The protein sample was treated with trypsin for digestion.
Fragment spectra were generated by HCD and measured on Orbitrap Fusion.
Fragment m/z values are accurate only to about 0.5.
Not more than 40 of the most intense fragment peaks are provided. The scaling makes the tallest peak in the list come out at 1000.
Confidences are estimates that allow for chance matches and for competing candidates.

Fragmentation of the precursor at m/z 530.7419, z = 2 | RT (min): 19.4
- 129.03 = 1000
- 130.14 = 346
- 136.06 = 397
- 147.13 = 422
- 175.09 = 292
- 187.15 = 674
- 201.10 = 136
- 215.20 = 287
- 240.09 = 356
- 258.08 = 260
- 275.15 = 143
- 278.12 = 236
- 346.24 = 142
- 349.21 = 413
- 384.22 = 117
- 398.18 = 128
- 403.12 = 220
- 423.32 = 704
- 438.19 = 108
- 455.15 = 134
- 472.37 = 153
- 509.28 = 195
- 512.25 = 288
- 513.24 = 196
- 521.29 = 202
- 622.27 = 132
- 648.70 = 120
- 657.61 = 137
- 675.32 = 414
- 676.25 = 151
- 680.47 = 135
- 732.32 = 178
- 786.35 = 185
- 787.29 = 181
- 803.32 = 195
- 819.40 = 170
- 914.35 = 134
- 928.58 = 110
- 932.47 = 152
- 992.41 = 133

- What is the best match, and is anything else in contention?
  GAEQYYAMK, 99%

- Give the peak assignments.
  129.03 is b2, 136.06 is Imm-Y, 147.13 is y1, 240.09 is b3-18, 258.08 is b3, 278.12 is y2, 349.21 is y3, 512.25 is y4, 675.32 is y5, 676.25 is y5 M+1, 786.35 is y6-17, 803.32 is y6, 914.35 is b8, 932.47 is y7